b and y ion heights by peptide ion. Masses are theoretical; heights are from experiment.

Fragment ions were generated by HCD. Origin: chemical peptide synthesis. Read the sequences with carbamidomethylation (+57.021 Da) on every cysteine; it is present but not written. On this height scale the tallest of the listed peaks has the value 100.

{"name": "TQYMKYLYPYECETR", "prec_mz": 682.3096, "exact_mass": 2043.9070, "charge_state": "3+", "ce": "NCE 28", "peak_list": [[175.119, 4, "y1"], [230.114, 32, "b2"], [276.167, 9, "y2"], [393.177, 11, "b3"], [405.209, 2, "y3"], [464.733, 3, "b7 2+"], [477.703, 87, "y7 2+"], [524.217, 3, "b4"], [546.265, 1, "b8 2+"], [559.235, 11, "y8 2+"], [565.240, 16, "y4"], [594.792, 2, "b9 2+"], [652.312, 3, "b5"], [694.282, 37, "y5"], [761.356, 4, "y11 2+"], [815.376, 13, "b6"], [826.876, 3, "y12 2+"], [857.346, 29, "y6"], [908.408, 15, "y13 2+"], [928.460, 23, "b7"], [954.399, 100, "y7"], [1091.523, 17, "b8"], [1117.462, 12, "y8"], [1230.546, 5, "y9"], [1393.609, 4, "y10"]]}

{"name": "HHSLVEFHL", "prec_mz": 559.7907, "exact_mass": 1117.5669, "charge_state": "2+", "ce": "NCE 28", "peak_list": [[132.102, 18, "y1"], [269.161, 66, "y2"], [275.125, 100, "b2"], [416.229, 22, "y3"], [425.714, 11, "b7 2+"], [491.261, 71, "y8 2+"], [494.243, 38, "b8 2+"], [545.272, 14, "y4"], [574.310, 11, "b5"], [644.340, 11, "y5"], [703.352, 30, "b6"], [757.424, 16, "y6"], [844.456, 99, "y7"], [850.421, 66, "b7"], [981.515, 26, "y8"]]}

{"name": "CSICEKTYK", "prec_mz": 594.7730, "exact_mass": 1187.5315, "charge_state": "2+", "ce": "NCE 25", "peak_list": [[147.113, 60, "y1"], [248.070, 60, "b2"], [310.176, 30, "y2"], [361.154, 20, "b3"], [411.224, 20, "y3"], [471.242, 30, "y7 2+"], [514.758, 30, "y8 2+"], [539.319, 30, "y4"], [668.361, 30, "y5"], [828.392, 100, "y6"], [879.370, 30, "b7"], [941.476, 70, "y7"], [1028.508, 30, "y8"], [1042.433, 40, "b8"]]}